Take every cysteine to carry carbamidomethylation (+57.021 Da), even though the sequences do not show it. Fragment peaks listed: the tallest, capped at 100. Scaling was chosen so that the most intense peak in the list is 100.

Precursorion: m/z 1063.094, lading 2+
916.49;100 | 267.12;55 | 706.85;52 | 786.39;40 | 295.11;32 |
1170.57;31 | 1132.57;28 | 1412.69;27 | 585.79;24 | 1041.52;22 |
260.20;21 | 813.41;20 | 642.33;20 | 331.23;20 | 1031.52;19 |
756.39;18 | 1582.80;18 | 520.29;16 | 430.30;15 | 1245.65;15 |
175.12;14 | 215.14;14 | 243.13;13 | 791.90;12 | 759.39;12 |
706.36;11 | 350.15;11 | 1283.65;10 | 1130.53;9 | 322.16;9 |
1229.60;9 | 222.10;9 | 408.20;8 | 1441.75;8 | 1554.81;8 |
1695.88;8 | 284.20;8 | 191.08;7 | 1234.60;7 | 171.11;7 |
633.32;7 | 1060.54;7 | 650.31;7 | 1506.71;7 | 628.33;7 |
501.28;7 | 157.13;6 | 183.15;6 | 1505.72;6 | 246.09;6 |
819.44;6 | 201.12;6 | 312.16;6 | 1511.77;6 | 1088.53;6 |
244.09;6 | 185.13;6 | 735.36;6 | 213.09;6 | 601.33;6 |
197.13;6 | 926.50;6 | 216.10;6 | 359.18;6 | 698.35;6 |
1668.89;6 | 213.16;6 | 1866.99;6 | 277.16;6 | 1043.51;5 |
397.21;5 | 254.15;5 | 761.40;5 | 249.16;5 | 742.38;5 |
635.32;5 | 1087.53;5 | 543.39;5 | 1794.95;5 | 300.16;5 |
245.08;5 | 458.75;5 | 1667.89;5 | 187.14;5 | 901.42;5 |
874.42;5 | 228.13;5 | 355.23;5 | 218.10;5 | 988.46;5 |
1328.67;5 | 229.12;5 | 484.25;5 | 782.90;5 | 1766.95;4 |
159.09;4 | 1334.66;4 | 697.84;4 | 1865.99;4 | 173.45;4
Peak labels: a2+ 187.14, b2-H2O+ 197.13, b2+ 215.14, y2+ 260.20, internal-VAI 284.20, internal-EVA 300.16, y3+ 331.23, internal-AIVA 355.23, y4+ 430.30, internal-TREP 484.25, y5+ 543.39, b10++ 585.79, b5+ 601.33, b11-H2O++ 633.32, b11++ 642.33, b12-H2O++ 697.84, b12-H2O++ iso1 698.35, b12++ 706.85, b13++ 756.39, b14-H2O++ 782.90, b14++ 791.90, b7+ 813.41, b8+ 926.50, b9+ 1041.52, b10+ 1170.57, b11+ 1283.65, b12+ 1412.69, b13+ 1511.77, a14+ 1554.81, b14+ 1582.80, a15+ 1667.89, a15+ iso1 1668.89, b15+ 1695.88, a16+ 1766.95, b16+ 1794.95, b17+ 1865.99, b17+ iso1 1866.99
Match: ITTREPDLDELEVAIVAIK - 0.99
Calculated monoisotopic mass: 2124.1678 Da | Intensity explained: 40% | Backbone bonds with an ion: 13 of 18

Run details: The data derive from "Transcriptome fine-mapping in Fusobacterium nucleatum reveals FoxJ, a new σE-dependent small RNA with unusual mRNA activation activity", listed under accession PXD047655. The sample under study is from Fusobacterium nucleatum subsp. nucleatum ATCC 23726. The sample: strain: ATCC 23726; material: cells; genome: NZ_CP028109.1. For digestion, trypsin was used. Note that the data were acquired on Orbitrap Fusion with HCD fragmentation.